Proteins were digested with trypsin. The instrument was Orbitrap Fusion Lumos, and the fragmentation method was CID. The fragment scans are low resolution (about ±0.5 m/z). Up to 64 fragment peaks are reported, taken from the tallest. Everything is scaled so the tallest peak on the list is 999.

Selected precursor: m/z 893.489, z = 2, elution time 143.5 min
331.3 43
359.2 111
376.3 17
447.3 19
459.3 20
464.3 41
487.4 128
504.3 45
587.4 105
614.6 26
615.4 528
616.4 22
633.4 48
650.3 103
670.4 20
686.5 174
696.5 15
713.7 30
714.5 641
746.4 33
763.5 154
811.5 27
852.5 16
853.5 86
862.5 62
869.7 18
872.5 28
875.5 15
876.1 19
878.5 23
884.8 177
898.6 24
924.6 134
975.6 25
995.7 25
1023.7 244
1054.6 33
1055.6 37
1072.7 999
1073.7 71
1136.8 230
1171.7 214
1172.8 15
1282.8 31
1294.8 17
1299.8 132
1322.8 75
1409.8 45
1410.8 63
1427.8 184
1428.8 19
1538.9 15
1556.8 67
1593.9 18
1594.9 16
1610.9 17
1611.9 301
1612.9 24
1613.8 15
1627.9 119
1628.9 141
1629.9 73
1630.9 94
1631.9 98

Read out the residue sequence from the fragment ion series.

Charge 2+ and m/z 893.489 put the neutral mass of the precursor at 1784.963 Da.

y series, reading in from the C-terminus, initial value water plus a proton (19.018):
y? 464.3: +445.3 = a gap (residues unknown)
y? 650.3: +186.0 = W
y? 763.5: +113.2 = L/I
y? 862.5: +99.0 = V
y? 975.6: +113.1 = L/I
y? 1072.7: +97.1 = P
y? 1171.7: +99.0 = V
y? 1299.8: +128.1 = Q
y? 1427.8: +128.0 = Q
From the last y ion to the intact peptide (MH+): 358.2 = E with the terminal +229.16

b ions in order from the N-terminus, measured from a proton (1.007):
b2 487.4: +486.4 = a mass that would fit A + W, or C(+57.02) + P, or E + Q, or R + T, after taking off the terminal +229.16
b3 615.4: +128.0 = Q
b4 714.5: +99.1 = V
b5 811.5: +97.0 = P
b6 924.6: +113.1 = L/I
b7 1023.7: +99.1 = V
b8 1136.8: +113.1 = L/I
b9 1322.8: +186.0 = W
b? 1611.9: +289.1 = a mass that would fit C(+57.02) + E
Interval from the last b ion to the full peptide (MH+ less H2O): 156.1 = R

Combined: [TMT6plex]-EQQVPLVLW[gap 289.1]R. These steps give only the mass of each gap. L is written for L/I.

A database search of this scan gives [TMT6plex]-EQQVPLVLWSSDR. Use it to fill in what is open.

SSD accounts for the 289.1 gap (calc. 289.091).
The whole peptide comes to 1784.962 Da, against 1784.963 measured.

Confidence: 99%
Fragment assignments: {"331.3": "a1", "359.2": "b1 or y3-H2O", "447.3": "y4-NH3", "459.3": "a2", "464.3": "y4", "487.4": "b2", "587.4": "a3", "615.4": "b3", "616.4": "b3 M+1", "633.4": "y5-NH3", "650.3": "y5", "686.5": "a4", "714.5": "b4", "746.4": "y6-NH3", "763.5": "y6", "811.5": "b5", "862.5": "y7", "884.8": "p-H2O^2+", "924.6": "b6", "975.6": "y8", "995.7": "a7", "1023.7": "b7", "1054.6": "y9-H2O", "1055.6": "y9-NH3", "1072.7": "y9", "1073.7": "y9 M+1", "1136.8": "b8", "1171.7": "y10", "1172.8": "y10 M+1", "1282.8": "y11-NH3", "1299.8": "y11", "1322.8": "b9", "1410.8": "y12-NH3", "1427.8": "y12", "1428.8": "y12 M+1", "1593.9": "b12-H2O", "1611.9": "b12", "1612.9": "b12 M+1"}